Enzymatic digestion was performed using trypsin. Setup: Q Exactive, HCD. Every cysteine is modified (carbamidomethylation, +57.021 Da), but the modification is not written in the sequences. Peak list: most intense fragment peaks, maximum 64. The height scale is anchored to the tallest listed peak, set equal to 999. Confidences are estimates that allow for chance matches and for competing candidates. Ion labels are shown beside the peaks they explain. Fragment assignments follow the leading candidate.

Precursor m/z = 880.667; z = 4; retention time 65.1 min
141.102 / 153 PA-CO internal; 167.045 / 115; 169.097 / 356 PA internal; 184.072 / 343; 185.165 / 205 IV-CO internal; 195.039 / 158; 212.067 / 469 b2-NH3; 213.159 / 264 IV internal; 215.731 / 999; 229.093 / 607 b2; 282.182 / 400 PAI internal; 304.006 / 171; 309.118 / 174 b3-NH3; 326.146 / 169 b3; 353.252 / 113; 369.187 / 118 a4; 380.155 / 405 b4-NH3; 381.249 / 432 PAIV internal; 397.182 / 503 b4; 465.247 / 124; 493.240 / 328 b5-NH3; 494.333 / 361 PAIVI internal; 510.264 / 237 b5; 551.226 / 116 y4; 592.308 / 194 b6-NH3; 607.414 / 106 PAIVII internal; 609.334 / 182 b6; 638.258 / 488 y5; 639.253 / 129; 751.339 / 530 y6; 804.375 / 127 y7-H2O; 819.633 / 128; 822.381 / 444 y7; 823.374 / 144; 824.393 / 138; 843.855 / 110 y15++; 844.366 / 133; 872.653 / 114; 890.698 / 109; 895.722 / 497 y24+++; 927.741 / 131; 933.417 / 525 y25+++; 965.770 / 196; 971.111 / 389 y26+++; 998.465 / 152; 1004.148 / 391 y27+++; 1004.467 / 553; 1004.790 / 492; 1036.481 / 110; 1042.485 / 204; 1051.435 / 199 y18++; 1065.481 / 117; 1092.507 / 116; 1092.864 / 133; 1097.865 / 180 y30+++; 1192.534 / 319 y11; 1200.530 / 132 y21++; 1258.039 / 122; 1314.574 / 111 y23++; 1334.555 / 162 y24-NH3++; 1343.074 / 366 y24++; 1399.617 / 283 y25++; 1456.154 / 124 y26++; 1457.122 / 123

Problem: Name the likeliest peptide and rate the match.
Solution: NNPAIVIIGNNGQIHYDHQNDGANQALSSCQ(deam)R [highly likely, 95%]

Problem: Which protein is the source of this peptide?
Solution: Lectin, mannose binding 1 (LMAN1, F1ME46), residues 219 to 250.

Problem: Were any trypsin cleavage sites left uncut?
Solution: None.

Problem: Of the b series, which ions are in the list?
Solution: b2, b3, b4, b5 and b6.